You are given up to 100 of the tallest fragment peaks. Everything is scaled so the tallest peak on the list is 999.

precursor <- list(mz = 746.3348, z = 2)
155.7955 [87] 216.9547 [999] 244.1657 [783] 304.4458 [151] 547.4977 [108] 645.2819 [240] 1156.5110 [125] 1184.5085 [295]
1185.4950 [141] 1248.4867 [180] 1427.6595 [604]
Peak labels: 244.1657 = y(2) +PK, 645.2819 = b(5), 1248.4867 = b(10), 1184.5085 = b(10)-CH4SO
Candidate: ERTEEPM(ox)ETEPK
Reliability: 0.60
Alternative assignments: another sequence or form, 0.40

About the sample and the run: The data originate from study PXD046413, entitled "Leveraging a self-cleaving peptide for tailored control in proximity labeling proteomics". Sample species: Homo sapiens. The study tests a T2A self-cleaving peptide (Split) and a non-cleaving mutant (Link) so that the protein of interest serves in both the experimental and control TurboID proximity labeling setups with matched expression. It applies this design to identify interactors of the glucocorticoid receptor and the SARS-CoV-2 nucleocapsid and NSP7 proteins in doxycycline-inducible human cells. Conditions of this sample: material: cells; extract: streptavidin pull-down of biotinylated proteins. Cleaved with trypsin. Spectra from Q Exactive HF. Fragments with a clear isotope pattern were recalculated as singly charged ions.